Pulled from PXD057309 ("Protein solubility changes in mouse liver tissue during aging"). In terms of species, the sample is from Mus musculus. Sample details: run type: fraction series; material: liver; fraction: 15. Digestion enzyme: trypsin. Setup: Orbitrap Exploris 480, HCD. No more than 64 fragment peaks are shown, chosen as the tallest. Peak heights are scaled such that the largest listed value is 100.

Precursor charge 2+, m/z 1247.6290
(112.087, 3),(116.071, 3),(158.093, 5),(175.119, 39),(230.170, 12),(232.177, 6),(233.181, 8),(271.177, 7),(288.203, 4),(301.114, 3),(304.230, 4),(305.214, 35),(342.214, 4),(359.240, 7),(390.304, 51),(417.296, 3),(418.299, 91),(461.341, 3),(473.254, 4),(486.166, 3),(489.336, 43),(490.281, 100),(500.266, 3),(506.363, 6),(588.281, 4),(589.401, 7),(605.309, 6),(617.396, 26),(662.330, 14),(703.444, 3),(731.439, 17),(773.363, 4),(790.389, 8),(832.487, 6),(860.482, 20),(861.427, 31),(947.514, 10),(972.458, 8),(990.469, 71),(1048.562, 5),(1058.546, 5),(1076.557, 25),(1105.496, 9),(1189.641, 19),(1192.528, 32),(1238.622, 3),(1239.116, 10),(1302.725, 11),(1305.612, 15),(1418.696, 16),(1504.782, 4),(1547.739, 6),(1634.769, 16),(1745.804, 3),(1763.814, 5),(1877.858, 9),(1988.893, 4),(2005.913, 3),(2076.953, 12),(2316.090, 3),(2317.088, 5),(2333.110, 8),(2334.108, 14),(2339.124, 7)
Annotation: {"175.119": "y1", "288.203": "y2", "359.240": "y3", "490.281": "y4", "605.309": "y5", "662.330": "y6", "790.389": "y7", "861.427": "y8", "990.469": "y9", "1105.496": "y10", "1192.528": "y11", "1305.612": "y12", "1418.696": "y13", "1547.739": "y14", "1634.769": "y15", "1763.814": "y16", "1877.858": "y17", "2005.913": "y18", "2076.953": "y19", "418.299": "b1", "489.336": "b2", "617.396": "b3", "731.439": "b4", "860.482": "b5", "947.514": "b6", "1076.557": "b7", "1189.641": "b8", "1302.725": "b9", "1504.782": "b11", "158.093": "y1-NH3", "271.177": "y2-NH3", "342.214": "y3-NH3", "473.254": "y4-NH3", "588.281": "y5-NH3", "773.363": "y7-NH3", "972.458": "y9-H2O", "1745.804": "y16-H2O", "1988.893": "y18-NH3", "1058.546": "b7-H2O", "390.304": "a1", "461.341": "a2", "589.401": "a3", "703.444": "a4", "832.487": "a5", "1048.562": "a7", "1238.622": "parent-H2O(2+)", "1239.116": "parent-NH3(2+)", "301.114": "int. QGD", "112.087": "R-NH3 immonium", "305.214": "cleaved tag"}
Putative peptide: [TMTpro]-IAQNESELISDEAQGDMALR
Certainty: very high
Chemical formula: C97[13C]7H173N27[15N]2O39S; Calculated monoisotopic mass: 2493.2342 Da; Precursor error: +3.7 ppm; From protein: Unconventional myosin-VI (Myo6, Q64331); Precursor neutral mass: 2493.243 Da; Order taken from the database: none